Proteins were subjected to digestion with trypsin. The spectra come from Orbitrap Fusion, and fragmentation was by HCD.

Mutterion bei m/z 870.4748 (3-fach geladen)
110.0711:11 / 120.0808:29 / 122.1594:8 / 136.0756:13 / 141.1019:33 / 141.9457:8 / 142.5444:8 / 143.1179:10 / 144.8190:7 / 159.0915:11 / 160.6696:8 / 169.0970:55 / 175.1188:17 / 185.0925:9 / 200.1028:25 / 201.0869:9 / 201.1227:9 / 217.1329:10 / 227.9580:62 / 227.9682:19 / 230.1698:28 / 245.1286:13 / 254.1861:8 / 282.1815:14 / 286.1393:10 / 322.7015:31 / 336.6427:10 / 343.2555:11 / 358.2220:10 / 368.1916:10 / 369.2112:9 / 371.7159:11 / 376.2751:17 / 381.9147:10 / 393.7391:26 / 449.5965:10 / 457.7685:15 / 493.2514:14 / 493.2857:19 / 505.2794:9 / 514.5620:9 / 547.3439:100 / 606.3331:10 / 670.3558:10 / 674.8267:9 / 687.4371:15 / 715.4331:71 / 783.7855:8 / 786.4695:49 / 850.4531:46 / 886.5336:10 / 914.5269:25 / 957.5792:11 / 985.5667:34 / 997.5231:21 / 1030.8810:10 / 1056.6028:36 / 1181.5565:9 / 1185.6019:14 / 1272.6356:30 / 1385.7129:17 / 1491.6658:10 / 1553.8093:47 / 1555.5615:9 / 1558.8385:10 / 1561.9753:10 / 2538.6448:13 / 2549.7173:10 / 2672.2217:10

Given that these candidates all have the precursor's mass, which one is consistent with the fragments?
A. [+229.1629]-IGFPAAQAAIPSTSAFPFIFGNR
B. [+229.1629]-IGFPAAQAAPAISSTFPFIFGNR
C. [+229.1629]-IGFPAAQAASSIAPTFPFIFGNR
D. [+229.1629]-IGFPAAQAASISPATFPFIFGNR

B, sequence [+229.1629]-IGFPAAQAAPAISSTFPFIFGNR.

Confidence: very high, 99%
Assignments: 175.1188: y1 | 493.2514: y4 | 606.3331: y5 | 850.4531: y7 | 997.5231: y8 | 1185.6019: y10 | 1272.6356: y11 | 1385.7129: y12 | 1553.8093: y14 | 343.2555: b1 | 547.3439: b3 | 715.4331: b5 | 786.4695: b6 | 914.5269: b7 | 985.5667: b8 | 1056.6028: b9 | 687.4371: a5 | 886.5336: a7 | 141.1019: int PA-CO | 169.0970: int PA | 200.1028: int AQ | 201.1227: int IS | 217.1329: int FP-CO | 245.1286: int FP | 282.1815: int PAI | 368.1916: int PAAQ | 369.2112: int PAIS | 505.2794: int FPFI | 120.0808: imm F | 230.1698: cleaved tag